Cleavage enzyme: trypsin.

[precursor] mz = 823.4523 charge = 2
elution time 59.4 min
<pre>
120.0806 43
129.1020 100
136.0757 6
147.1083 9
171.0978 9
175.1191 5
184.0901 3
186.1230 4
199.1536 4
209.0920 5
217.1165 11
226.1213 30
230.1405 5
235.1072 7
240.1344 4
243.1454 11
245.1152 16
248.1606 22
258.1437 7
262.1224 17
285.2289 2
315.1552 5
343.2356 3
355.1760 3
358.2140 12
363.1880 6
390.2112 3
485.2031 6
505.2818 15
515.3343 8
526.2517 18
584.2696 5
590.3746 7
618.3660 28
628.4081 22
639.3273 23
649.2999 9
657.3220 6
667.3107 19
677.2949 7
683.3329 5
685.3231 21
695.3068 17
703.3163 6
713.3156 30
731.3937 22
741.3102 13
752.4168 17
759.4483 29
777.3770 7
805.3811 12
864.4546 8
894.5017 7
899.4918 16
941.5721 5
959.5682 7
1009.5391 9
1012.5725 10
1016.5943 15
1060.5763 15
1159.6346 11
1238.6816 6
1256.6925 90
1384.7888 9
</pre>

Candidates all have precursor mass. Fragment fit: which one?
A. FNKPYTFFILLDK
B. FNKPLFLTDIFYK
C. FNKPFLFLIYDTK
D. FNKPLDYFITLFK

Choice C (FNKPFLFLIYDTK). The counts of b and y ions that match are 5 for A, 6 for B, 13 for C and 5 for D.

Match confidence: very high
Annotation:
- imm. F, 120.0806
- y1-H2O, 129.1020
- imm. Y, 136.0757
- y2, 248.1606
- b2, 262.1224
- int PFL, 358.2140
- y3, 363.1880
- b3, 390.2112
- int PFLF, 505.2818
- y4, 526.2517
- int PFLFL, 618.3660
- y5, 639.3273
- y6, 752.4168
- b7, 894.5017
- y7, 899.4918
- y8, 1012.5725
- y9, 1159.6346
- y10-H2O, 1238.6816
- y10, 1256.6925
- y11, 1384.7888